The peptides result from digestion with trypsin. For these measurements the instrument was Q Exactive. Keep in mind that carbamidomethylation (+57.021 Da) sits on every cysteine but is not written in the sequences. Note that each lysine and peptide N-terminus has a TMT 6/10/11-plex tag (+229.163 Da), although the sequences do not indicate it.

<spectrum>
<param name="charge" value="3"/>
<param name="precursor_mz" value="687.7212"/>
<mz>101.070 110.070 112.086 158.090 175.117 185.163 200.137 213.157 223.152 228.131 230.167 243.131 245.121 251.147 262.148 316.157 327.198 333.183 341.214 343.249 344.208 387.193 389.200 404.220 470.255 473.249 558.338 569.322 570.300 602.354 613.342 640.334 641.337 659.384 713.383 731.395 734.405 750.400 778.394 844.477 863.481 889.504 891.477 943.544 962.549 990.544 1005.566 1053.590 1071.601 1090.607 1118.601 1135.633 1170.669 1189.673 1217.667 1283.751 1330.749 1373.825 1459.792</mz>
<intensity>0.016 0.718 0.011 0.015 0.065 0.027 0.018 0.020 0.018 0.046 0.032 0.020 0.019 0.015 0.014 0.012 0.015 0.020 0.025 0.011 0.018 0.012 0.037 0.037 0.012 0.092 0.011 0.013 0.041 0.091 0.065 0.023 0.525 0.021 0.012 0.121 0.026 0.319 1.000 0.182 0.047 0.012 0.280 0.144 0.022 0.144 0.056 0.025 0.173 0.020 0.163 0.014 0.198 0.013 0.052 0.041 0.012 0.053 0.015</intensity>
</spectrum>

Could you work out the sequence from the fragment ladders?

The precursor is at m/z 687.7212, its charge is 3+, and its neutral mass is 2060.142 Da.

y ions read from the C-terminal end; the starting point is water plus a proton (19.018):
y1 175.117: +156.099 = R
y2 262.148: +87.031 = S
y3 333.183: +71.035 = A
y4 404.220: +71.037 = A
y6 602.354: +198.134 = a mass that would fit V + V
y7 731.395: +129.041 = E
y8 844.477: +113.082 = L/I
y9 943.544: +99.067 = V
y10 1071.601: +128.057 = Q
y11 1170.669: +99.068 = V
y12 1283.751: +113.082 = L/I
End of the y ladder to MH+: 777.40 = residues left unassigned

Starting from a proton (1.007), the b series reads from the N-terminus:
b1 344.208: +343.201 = N with the terminal +229.16
b2 473.249: +129.041 = E
b3 570.300: +97.051 = P
b4 641.337: +71.037 = A
b5 778.394: +137.057 = H
b6 891.477: +113.083 = L/I
b7 990.544: +99.067 = V
b8 1118.601: +128.057 = Q
b9 1217.667: +99.066 = V
b10 1330.749: +113.082 = L/I
b11 1459.792: +129.043 = E

That gives NEPAHLVQVLE[198.134 Da]AASR; these steps do not settle the rest. L = Leu or Ile.

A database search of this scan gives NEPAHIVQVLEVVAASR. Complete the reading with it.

198.134: VV, 198.137 by calculation
Total: 2060.158 Da calculated, 2060.142 Da from the precursor.

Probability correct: 99%
Fragment matches: 101.070 imm Q | 110.070 imm H | 112.086 imm R-NH3 | 158.090 y1-NH3 | 175.117 y1 | 185.163 int IV-CO | 200.137 int VQ-CO | 213.157 int IV | 223.152 int HI-CO | 228.131 int VQ | 230.167 whole tag | 243.131 int LE | 245.121 y2-NH3 | 251.147 int HI | 262.148 y2 | 316.157 y3-NH3 | 327.198 int VQV | 333.183 y3 | 341.214 int IVQ | 344.208 b1 | 387.193 y4-NH3 | 404.220 y4 | 470.255 int QVLE | 473.249 b2 | 570.300 b3 | 602.354 y6 | 613.342 a4 | 641.337 b4 | 713.383 y7-H2O | 731.395 y7 | 750.400 a5 | 778.394 b5 | 844.477 y8 | 863.481 a6 | 891.477 b6 | 943.544 y9 | 962.549 a7 | 990.544 b7 | 1053.590 y10-H2O | 1071.601 y10 | 1090.607 a8 | 1118.601 b8 | 1170.669 y11 | 1189.673 a9 | 1217.667 b9 | 1283.751 y12 | 1330.749 b10 | 1459.792 b11